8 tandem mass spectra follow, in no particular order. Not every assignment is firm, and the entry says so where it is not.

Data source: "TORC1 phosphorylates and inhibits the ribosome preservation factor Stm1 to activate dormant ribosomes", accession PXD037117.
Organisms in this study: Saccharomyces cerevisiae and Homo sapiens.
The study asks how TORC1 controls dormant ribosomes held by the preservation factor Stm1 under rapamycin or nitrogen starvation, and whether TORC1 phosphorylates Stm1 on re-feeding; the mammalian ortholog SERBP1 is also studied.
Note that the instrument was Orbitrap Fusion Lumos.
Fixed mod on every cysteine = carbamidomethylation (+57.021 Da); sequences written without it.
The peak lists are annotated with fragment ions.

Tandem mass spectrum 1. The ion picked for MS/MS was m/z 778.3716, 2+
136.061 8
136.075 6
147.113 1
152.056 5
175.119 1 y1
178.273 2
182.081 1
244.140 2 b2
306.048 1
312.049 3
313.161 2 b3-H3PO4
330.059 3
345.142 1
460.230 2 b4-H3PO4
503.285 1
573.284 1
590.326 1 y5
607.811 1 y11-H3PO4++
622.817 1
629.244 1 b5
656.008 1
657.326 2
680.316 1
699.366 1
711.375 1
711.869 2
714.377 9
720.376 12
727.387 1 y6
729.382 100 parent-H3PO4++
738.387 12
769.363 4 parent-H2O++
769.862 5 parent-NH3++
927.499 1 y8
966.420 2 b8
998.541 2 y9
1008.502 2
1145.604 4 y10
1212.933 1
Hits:
- RSS(ph)FASLHSLQSR [0.95]
- RS(ph)SFASLHSLQSR [0.05]
Error: -1.1 ppm

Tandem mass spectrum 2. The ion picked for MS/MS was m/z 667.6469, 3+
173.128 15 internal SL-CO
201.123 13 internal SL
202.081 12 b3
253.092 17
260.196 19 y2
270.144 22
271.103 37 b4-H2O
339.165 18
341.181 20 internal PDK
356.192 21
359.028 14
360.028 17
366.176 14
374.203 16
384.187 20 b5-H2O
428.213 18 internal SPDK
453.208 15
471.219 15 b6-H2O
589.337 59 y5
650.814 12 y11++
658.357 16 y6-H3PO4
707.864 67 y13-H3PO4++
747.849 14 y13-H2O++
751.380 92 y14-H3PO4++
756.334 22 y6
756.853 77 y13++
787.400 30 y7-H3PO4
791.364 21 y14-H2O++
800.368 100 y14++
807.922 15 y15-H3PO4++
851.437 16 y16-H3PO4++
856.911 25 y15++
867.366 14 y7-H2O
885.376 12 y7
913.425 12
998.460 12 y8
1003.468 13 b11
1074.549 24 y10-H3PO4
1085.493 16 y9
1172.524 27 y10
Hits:
- GGSSLSPDKSSLES(ph)PTMLK [0.98]
Error: +0.8 ppm

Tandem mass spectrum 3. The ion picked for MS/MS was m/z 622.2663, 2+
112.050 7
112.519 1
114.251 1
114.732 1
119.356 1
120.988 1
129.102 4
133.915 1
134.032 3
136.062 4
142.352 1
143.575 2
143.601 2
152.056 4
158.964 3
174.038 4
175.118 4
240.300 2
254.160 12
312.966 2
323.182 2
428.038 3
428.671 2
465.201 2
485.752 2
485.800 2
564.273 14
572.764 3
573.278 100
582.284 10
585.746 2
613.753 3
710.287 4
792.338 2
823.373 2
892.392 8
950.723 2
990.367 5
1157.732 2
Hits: no confident match

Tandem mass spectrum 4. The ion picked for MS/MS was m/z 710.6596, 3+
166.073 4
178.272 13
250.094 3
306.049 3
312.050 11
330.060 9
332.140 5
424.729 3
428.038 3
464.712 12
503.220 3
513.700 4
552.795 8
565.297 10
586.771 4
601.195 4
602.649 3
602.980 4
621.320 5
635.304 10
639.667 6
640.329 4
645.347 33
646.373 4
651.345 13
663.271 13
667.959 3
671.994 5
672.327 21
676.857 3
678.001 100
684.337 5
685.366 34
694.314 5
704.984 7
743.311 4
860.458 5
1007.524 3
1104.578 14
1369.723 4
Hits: unidentified

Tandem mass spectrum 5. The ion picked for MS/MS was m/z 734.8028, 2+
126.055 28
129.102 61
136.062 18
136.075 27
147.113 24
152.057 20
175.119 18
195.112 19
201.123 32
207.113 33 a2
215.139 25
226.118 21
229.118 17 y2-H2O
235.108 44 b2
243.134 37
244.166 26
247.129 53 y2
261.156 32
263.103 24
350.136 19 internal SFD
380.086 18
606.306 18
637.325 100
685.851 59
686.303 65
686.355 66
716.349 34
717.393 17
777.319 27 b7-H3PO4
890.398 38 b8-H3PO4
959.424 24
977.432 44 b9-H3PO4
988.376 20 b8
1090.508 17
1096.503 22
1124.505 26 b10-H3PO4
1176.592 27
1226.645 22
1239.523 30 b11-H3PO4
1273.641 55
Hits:
- FSSS(ph)RDDISFDI [0.50]
- FSS(ph)SRDDISFDI [0.45]

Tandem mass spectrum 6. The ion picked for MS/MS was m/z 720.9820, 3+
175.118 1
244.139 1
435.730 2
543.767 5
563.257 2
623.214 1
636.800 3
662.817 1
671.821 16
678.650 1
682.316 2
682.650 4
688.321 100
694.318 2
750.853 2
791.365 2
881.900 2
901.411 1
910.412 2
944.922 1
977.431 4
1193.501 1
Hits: unidentified

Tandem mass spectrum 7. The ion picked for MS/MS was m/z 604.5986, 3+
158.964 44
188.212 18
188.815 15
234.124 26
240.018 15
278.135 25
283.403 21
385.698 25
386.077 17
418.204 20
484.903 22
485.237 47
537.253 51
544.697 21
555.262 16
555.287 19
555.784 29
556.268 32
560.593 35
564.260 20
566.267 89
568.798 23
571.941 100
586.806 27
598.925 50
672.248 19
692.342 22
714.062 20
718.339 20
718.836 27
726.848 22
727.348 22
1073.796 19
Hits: no reliable match

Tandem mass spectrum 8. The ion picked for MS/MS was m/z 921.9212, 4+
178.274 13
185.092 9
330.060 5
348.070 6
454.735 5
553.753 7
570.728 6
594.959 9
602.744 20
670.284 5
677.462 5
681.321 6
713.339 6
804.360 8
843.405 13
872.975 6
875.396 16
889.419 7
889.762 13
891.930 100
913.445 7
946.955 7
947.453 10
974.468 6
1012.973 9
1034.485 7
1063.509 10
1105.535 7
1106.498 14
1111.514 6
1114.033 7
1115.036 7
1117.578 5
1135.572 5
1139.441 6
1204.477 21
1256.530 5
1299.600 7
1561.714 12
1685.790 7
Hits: no peptide assigned